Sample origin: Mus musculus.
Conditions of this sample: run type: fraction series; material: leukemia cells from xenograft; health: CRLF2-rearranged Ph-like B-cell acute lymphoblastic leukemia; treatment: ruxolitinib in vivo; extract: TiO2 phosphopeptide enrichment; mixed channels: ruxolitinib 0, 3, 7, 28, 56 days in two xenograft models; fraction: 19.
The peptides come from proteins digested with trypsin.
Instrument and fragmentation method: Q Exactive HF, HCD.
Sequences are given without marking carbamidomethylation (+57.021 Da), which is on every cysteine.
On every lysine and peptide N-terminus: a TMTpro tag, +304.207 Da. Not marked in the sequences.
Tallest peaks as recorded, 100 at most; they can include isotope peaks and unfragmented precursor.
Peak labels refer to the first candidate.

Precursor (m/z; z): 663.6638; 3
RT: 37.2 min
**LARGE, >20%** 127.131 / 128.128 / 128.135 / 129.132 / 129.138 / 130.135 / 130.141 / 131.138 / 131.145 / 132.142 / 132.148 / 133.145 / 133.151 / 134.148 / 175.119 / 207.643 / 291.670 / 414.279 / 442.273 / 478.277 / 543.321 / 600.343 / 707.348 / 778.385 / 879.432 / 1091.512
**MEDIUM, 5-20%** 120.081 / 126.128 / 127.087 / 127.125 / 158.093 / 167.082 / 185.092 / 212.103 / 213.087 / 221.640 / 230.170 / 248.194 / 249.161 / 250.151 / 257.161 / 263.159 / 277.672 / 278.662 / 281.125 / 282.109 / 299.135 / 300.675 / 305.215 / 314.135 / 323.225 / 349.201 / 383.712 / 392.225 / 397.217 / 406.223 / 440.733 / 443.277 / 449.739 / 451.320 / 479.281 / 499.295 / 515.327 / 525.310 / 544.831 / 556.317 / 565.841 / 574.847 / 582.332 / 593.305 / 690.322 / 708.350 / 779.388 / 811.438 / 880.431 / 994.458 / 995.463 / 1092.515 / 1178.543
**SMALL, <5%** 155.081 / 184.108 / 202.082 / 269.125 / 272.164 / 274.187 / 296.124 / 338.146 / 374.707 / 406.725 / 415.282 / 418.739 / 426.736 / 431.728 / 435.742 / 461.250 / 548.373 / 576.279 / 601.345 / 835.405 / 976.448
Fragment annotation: 175.119 is y1; 274.187 is y2; 478.277 is y4; 593.305 is y5; 707.348 is y6; 778.385 is y7; 879.432 is y8; 994.458 is y9; 1091.512 is y10; 1178.543 is y11; 442.273 is b1; 221.640 is b1(2+); 543.321 is b2; 272.164 is b2(2+); 600.343 is b3; 300.675 is b3(2+); 349.201 is b4(2+); 811.438 is b5; 406.223 is b5(2+); 449.739 is b6(2+); 158.093 is y1-NH3; 257.161 is y2-NH3; 461.250 is y4-NH3; 576.279 is y5-NH3; 690.322 is y6-NH3; 976.448 is y9-H2O; 525.310 is b2-H2O; 263.159 is b2-H2O(2+); 582.332 is b3-H2O; 291.670 is b3-H2O(2+); 397.217 is b5-H2O(2+); 440.733 is b6-H2O(2+); 414.279 is a1; 515.327 is a2; 127.087 is internal GP-CO; 155.081 is internal GP; 167.082 is internal SP-H2O; 184.108 is internal PN-CO; 185.092 is internal SP; 202.082 is internal NS; 212.103 is internal PN; 213.087 is internal PD; 269.125 is internal GPN; 281.125 is internal PNS-H2O; 296.124 is internal PDT-H2O; 299.135 is internal PNS; 314.135 is internal PDT; 120.081 is immonium F; 305.215 is intact tag; 126.128 is tag reporter; 127.125 is tag reporter; 127.131 is tag reporter; 128.128 is tag reporter; 128.135 is tag reporter; 129.132 is tag reporter; 129.138 is tag reporter; 130.135 is tag reporter; 130.141 is tag reporter; 131.138 is tag reporter; 131.145 is tag reporter; 132.142 is tag reporter; 132.148 is tag reporter; 133.145 is tag reporter; 133.151 is tag reporter; 134.148 is tag reporter; 406.725 is b5(2+) iso1; 415.282 is a1 iso1; 443.277 is b1 iso1; 479.281 is y4 iso1; 601.345 is b3 iso1; 708.350 is y6 iso1; 779.388 is y7 iso1; 880.431 is y8 iso1; 995.463 is y9 iso1; 1092.515 is y10 iso1
Possible identities:
* HTGPNSPDTANDGFVR | 0.99
Mods: only the fixed ones; Chemical formula: C78[13C]7H130N24[15N]2O29; Theoretical neutral mass: 1987.9673 Da; Bonds covered: 14 of 15; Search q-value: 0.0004; Residues the ladder does not order: G13-F14